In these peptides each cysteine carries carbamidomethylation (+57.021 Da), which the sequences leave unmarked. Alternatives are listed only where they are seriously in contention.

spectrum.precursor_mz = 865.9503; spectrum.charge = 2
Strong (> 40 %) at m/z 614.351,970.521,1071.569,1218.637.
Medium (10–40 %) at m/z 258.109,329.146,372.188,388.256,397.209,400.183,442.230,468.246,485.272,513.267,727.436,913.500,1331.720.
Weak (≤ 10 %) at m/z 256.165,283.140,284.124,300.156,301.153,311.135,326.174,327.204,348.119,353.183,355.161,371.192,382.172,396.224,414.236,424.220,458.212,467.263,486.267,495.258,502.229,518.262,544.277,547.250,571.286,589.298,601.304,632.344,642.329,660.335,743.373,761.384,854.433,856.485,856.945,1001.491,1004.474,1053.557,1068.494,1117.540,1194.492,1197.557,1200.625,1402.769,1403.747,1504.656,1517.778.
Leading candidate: AAADALFTGGELPEGLAK
Confidence in the match: 99%
Mods: none; Molecular formula: C77H123N19O26; Monoisotopic mass: 1729.8887 Da; Error: -1.5 ppm; Explained intensity: 84%; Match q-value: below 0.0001; Protein match: Uncharacterized protein (MXAN_0742, Q1DEB5); Location: 56-73; Organism: Myxococcus xanthus
Peak labels: 388.26: y4, 614.35: y6 +PE, 727.44: y7 +L, 856.49: y8 +E, 913.50: y9 +G, 970.52: y10 +G, 1071.57: y11 +T, 1218.64: y12 +F, 1331.72: y13 +L, 1402.77: y14 +A, 1517.78: y15 +D, 329.15: b4, 400.18: b5 +A, 513.27: b6 +L, 660.34: b7 +F, 761.38: b8 +T, 1004.47: b11 +GGE, 1053.56: y11-H2O, 1200.63: y12-H2O, 601.30: y12-NH3++, 311.14: b4-H2O, 382.17: b5-H2O, 495.26: b6-H2O, 642.33: b7-H2O, 743.37: b8-H2O, 301.15: a4, 372.19: a5, 485.27: a6, 632.34: a7, 856.95: prec-H2O++, 258.11: internal-AAD, 284.12: internal-PEG, 300.16: internal-DAL, 371.19: internal-ADAL, 397.21: internal-GELP, 468.25: internal-PEGLA

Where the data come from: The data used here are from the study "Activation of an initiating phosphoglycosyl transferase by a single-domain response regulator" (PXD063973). Sample organism: Myxococcus xanthus DK 1622. enzyme=trypsin. The instrument in this experiment was Orbitrap Exploris 480; ions were fragmented by HCD.